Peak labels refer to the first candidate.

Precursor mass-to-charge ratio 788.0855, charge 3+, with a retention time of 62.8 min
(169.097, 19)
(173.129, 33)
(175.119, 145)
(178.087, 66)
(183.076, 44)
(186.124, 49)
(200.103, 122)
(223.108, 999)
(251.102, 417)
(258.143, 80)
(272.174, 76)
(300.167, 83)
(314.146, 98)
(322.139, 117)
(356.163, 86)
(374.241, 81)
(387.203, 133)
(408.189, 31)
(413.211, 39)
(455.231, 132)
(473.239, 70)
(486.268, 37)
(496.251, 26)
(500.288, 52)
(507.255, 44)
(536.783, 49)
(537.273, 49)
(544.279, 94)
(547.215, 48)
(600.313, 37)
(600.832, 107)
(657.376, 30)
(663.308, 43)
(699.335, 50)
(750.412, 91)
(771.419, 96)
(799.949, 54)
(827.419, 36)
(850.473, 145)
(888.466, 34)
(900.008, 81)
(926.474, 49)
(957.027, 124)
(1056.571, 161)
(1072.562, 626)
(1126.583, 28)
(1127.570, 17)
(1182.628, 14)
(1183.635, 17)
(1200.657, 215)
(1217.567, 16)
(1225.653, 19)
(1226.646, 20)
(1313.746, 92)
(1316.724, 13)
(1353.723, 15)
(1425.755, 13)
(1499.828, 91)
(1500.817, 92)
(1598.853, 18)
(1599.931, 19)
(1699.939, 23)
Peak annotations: 374.241 y3; 1072.562 y10; 536.783 y10(2+); 1200.657 y11; 600.832 y11(2+); 1313.746 y12; 657.376 y12(2+); 1499.828 y13; 750.412 y13(2+); 799.949 y14(2+); 1699.939 y15; 850.473 y15(2+); 900.008 y16(2+); 957.027 y17(2+); 1056.571 y19(2+); 251.102 b2; 322.139 b3; 663.308 b6; 258.143 y2-NH3; 1183.635 y11-NH3; 547.215 b5-NH3; 223.108 a2; 200.103 internal AQ; 314.146 internal AQN; 387.203 internal TVW; 413.211 internal AQNV; 486.268 internal VTVW; 500.288 internal TVWI
Call: SYAQNVTVWIKPSGLQTDVQK
Match probability: 99%
PTMs: none | Elemental formula: C106H168N28O33 | Theoretical neutral mass: 2361.2329 Da | Mass error: +0.8 ppm | Explained intensity: 72% | Protein match: Integrator complex subunit 14 (Ints14, Q8R3P6) | Residues: 398-418 | Neutral mass: 2361.235 Da | Residues whose order the peaks leave open: S1-Y2, P12-D18, V19-K21

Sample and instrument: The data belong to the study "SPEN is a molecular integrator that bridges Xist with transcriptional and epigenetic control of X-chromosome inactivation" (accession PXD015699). Sample species: Mus musculus. Conditions of this sample: material: nuclear extract; extract: GFP-trap immunoprecipitate. The digesting enzyme was trypsin. Acquired on Q Exactive HF-X with HCD.